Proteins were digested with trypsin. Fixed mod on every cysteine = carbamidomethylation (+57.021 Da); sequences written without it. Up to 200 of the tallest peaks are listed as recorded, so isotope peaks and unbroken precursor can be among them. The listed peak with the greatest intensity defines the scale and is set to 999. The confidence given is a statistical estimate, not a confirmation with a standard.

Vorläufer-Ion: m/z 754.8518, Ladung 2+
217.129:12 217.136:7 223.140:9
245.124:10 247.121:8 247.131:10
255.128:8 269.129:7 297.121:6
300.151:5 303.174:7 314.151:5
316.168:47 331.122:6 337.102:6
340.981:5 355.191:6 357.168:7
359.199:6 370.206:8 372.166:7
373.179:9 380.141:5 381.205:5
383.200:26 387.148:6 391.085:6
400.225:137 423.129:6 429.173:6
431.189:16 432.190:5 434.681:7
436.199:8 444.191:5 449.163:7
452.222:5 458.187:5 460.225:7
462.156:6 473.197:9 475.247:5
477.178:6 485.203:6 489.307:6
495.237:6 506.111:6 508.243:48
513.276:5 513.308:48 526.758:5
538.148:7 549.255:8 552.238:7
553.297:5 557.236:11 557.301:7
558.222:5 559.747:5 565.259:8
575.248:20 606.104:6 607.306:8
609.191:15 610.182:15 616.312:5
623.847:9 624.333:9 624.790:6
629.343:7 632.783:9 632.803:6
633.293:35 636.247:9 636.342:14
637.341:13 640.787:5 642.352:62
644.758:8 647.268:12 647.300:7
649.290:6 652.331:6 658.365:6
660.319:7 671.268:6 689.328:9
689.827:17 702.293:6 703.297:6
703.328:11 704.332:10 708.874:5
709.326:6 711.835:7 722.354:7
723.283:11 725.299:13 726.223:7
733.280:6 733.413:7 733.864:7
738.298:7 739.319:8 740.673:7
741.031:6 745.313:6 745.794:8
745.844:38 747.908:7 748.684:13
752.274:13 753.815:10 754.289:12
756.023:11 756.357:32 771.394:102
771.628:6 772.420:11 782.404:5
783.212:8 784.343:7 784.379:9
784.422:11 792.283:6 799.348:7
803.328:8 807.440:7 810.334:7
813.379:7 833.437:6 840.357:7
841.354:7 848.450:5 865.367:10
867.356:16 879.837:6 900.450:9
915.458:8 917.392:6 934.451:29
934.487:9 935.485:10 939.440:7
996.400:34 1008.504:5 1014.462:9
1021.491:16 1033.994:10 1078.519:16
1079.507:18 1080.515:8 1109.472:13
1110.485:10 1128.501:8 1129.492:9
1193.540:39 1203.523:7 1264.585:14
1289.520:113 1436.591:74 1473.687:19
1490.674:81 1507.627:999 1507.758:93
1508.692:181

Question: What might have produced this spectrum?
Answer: MLADGSYEELPQR
Confidence: very high, 99%
Could also be: -

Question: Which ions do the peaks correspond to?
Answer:
- 1508.692: precursor
- 400.225: y3
- 771.394: y6
- 642.352: y5
- 513.308: y4
- 316.168: b3
- 1193.540: y10
- 745.844: precursor-18(2+)
- 996.400: b9
- 934.451: y7
- 383.200: y3-17
- 575.248: b6
- 867.356: b8
- 431.189: b4
- 1078.519: y9
- 1021.491: y8
- 1264.585: y11
- 1109.472: b10
- 557.236: b6-18
- 1110.485: b10 isotope
- 689.328: y12(2+)
- 624.333: y5-18
- 632.783: y11(2+)
- 217.136: a2
- 303.174: y2
- 738.298: b7
- 331.122: internal-ADGS
- 380.141: internal-SYE
- 432.190: b4 isotope

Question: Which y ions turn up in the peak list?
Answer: y2, y3, y4, y5, y6, y7, y8, y9, y10, y11 and y12.